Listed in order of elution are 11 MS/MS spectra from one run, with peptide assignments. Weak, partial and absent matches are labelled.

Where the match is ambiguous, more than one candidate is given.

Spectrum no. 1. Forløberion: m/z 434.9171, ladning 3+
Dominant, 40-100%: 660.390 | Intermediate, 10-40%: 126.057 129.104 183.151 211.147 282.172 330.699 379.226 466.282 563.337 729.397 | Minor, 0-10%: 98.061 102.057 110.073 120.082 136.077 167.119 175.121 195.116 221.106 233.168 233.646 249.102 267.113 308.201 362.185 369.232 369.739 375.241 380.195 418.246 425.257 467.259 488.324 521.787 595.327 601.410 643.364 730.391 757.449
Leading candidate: IFGGAKPVDTAAR - 0.75
Peak identities: 175.121 (y1), 418.246 (y4), 729.397 (y7), 521.787 (y11++), 595.327 (y12++), 233.168 (a2), 120.082 (Imm-F)

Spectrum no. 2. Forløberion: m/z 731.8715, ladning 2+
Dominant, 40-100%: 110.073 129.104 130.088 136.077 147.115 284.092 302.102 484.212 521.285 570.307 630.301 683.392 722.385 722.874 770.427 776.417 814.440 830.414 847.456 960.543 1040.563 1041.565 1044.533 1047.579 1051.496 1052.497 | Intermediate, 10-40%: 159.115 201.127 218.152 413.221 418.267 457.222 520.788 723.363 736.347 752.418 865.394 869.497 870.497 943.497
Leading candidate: SPYATLTVGDSSHK - 0.65
Peak identities: 147.115 (y1), 830.414 (y8), 943.497 (y9), 1044.533 (y10), 129.104 (y1-H2O), 130.088 (y1-NH3), 723.363 (prec-NH3++), 110.073 (Imm-H), 136.077 (Imm-Y)

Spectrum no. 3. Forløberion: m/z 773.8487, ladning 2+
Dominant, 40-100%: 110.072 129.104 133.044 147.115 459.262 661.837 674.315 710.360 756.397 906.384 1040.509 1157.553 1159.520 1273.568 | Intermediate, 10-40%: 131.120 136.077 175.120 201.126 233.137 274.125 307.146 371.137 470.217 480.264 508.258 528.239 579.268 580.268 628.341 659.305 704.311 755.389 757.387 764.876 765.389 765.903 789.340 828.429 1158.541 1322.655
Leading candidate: IC[Carbamidomethyl]GGPGVSDAYYC[Carbamidomethyl]K - 0.90
Peak identities: 147.115 (y1), 307.146 (y2), 470.217 (y3), 704.311 (y5), 906.384 (y7), 1159.520 (y10), 580.268 (y10++), 1273.568 (y12), 274.125 (b2), 129.104 (y1-H2O), 133.044 (Imm-C(cam)), 136.077 (Imm-Y)

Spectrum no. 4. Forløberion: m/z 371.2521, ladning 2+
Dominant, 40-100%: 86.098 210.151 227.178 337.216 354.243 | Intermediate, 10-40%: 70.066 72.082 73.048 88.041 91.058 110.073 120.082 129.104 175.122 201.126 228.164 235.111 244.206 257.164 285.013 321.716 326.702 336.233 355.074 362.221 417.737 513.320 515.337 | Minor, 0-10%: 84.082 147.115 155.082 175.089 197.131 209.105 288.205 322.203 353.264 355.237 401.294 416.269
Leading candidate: not identified

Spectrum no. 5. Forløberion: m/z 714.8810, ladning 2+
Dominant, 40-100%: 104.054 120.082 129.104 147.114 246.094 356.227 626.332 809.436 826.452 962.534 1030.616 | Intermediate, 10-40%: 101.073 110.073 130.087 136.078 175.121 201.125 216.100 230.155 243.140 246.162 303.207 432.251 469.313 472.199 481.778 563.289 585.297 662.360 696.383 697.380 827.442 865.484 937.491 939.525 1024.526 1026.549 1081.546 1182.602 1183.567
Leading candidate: LSSDSILSPAPDAR - 0.99
Peak identities: 175.121 (y1), 246.162 (y2), 626.332 (y6), 826.452 (y8), 939.525 (y9), 201.125 (b2), 809.436 (y8-NH3), 585.297 (b6-H2O)

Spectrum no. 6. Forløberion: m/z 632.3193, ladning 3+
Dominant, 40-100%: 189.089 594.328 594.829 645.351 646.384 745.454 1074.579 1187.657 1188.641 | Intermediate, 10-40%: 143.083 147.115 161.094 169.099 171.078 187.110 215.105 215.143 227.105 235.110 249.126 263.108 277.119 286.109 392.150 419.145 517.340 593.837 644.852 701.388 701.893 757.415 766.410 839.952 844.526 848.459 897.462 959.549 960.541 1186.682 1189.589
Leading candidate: no confident match

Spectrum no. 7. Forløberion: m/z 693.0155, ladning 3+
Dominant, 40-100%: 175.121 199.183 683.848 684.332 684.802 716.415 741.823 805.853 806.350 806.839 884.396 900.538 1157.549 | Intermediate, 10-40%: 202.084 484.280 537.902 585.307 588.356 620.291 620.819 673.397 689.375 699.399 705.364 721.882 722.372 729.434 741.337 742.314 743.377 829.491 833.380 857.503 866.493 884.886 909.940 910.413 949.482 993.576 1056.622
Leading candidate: SNYNLPMHK[Carbamyl]MINTDLSR - 0.35
Peak identities: 175.121 (y1), 705.364 (y6), 949.482 (y8), 743.377 (y12++), 202.084 (b2), 620.819 (y10-NH3++)

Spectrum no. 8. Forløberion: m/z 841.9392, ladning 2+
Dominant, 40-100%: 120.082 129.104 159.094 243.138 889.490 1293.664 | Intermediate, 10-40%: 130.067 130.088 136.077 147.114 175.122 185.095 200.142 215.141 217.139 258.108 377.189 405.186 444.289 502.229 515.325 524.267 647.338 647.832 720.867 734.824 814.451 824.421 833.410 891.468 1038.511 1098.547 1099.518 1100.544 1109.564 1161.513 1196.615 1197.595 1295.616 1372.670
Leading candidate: LEFPSGYPYNAPTVK - 0.99
Peak identities: 147.114 (y1), 444.289 (y4), 515.325 (y5), 889.490 (y8), 1109.564 (y10), 1196.615 (y11), 1293.664 (y12), 647.338 (y12++), 720.867 (y13++), 243.138 (b2), 129.104 (y1-H2O), 130.088 (y1-NH3), 215.141 (a2), 833.410 (prec-NH3++), 185.095 (internal-PS), 120.082 (Imm-F), 136.077 (Imm-Y)

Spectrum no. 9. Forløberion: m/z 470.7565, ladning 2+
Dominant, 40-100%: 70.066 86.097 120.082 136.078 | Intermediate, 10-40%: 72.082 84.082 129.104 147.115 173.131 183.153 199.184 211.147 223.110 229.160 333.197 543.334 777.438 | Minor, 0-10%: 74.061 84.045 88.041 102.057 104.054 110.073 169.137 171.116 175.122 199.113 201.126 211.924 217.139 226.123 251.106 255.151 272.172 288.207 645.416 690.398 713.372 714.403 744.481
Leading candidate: YSFPIWK - 0.98
Peak identities: 147.115 (y1), 333.197 (y2), 543.334 (y4), 272.172 (y4++), 690.398 (y5), 777.438 (y6), 251.106 (b2), 129.104 (y1-H2O), 223.110 (a2), 183.153 (internal-PI-CO), 211.147 (internal-PI), 70.066 (Imm-P), 84.082 (Imm-K-NH3), 86.097 (Imm-L/I), 120.082 (Imm-F), 136.078 (Imm-Y)

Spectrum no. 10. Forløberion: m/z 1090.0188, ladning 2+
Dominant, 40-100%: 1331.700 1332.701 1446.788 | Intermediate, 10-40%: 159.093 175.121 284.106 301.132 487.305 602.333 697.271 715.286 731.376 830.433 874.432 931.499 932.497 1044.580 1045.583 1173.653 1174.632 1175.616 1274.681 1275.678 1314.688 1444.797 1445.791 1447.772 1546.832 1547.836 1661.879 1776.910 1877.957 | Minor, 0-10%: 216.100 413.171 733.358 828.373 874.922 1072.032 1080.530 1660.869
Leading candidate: ADTTPNGPQGAGAVQFMMTNK[Carbamyl] - 0.40
Peak identities: none

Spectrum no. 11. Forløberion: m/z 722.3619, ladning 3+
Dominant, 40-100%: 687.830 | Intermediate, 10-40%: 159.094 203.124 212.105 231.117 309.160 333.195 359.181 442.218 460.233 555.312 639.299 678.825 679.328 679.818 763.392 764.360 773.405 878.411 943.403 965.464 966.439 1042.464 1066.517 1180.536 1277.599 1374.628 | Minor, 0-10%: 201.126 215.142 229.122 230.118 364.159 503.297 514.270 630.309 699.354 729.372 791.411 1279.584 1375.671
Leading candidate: MVQTIFAPPNTSDMEAVWK - 0.99
Peak identities: 333.195 (y2), 503.297 (y4), 763.392 (y6), 878.411 (y7), 1180.536 (y10), 1277.599 (y11), 639.299 (y11++), 1374.628 (y12), 687.830 (y12++), 231.117 (b2), 359.181 (b3), 460.233 (b4), 791.411 (b7), 678.825 (y12-H2O++), 442.218 (b4-H2O), 773.405 (b7-H2O), 203.124 (a2), 212.105 (internal-PN), 215.142 (internal-TI), 159.094 (Imm-W), 679.328 (y12-H2O++ iso1)

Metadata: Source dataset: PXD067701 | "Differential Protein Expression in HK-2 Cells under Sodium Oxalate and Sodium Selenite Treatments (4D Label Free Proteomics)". The biological material was derived from Homo sapiens. Sample details: strain: HK-2; material: cells. The protease here was trypsin. Which instrument and fragmentation? Q Exactive and HCD.